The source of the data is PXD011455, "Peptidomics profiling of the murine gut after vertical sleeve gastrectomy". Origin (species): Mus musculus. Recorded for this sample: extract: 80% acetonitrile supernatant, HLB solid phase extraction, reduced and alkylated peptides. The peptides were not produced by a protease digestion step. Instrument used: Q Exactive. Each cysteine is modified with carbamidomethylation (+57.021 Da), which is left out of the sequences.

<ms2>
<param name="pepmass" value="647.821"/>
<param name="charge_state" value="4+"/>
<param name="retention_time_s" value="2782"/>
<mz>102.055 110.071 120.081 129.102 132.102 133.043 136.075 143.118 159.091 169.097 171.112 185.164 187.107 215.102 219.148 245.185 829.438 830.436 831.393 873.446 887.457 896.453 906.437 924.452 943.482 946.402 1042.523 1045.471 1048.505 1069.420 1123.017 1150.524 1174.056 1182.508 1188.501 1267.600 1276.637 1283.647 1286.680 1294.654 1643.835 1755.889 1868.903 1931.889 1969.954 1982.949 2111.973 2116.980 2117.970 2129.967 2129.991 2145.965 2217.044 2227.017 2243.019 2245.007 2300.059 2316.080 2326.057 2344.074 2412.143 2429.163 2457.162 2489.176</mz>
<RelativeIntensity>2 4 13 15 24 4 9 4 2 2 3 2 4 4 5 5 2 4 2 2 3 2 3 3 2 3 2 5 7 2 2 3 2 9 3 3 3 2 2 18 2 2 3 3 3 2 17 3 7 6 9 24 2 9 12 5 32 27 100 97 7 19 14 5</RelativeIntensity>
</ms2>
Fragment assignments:
- y(1) +L, 132.102
- y(2) +L, 245.185
- y(21), 2489.176
- b(2) +VD, 215.102
- b(8), 946.402
- b(9) +V, 1045.471
- b(18), 2145.965
- b(19) +P, 2243.019
- b(20) +T, 2344.074
- b(21) +L, 2457.162
- b(20)-H2O, 2326.057
- a(2), 187.107
- a(18), 2117.970
- a(20), 2316.080
- a(21), 2429.163
- E immonium, 102.055
- C(cam) immonium, 133.043
- Y immonium, 136.075
Peptide: VDCTAERNVCSKYSVRGYPTLL
P(correct): 90%
Modifications: only the fixed ones | Elemental formula: C110H178N32O36S2 | Monoisotopic mass: 2587.2523 Da | Matched intensity: 61% | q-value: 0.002 | Protein match: Thioredoxin domain-containing protein 5 (Txndc5, Q91W90) | Position in protein: 364-385 | Measured neutral mass: 2587.255 Da | Order taken from the database: C3-N8, C10-Y18